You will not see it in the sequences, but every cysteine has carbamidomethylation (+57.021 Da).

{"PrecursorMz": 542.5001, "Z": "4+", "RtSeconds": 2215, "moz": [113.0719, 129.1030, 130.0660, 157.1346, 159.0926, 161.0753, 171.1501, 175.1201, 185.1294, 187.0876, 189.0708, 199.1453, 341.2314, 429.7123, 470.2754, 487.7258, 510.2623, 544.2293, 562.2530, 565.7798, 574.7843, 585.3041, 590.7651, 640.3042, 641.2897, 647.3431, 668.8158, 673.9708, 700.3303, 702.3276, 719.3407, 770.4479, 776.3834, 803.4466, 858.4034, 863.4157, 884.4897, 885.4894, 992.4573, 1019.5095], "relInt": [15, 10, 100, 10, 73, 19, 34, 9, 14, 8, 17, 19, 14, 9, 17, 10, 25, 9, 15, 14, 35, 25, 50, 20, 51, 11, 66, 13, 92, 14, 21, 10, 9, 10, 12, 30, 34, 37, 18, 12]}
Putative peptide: RLAEDDWTGMESEEENKK, probability 99%
Modified residues: none | Elemental formula: C89H139N25O36S | Backbone bonds with an ion: 11 of 17 | Taxon: Homo sapiens | Stretches of unproven order: R1-A3, E14-K18
What each peak is: 129.1030 y1-H2O | 157.1346 int. LA-CO | 159.0926 imm W | 161.0753 int. GM-CO | 185.1294 int. LA | 189.0708 int. GM | 341.2314 b3 | 470.2754 b4 | 487.7258 y8-H2O++ | 562.2530 y9++ | 585.3041 b5 | 590.7651 y10++ | 641.2897 y11++ | 647.3431 y5 | 700.3303 b6 | 776.3834 y6 | 863.4157 y7 | 992.4573 y8

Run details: Sample species: Homo sapiens. Digest: trypsin. Fragmentation method: HCD.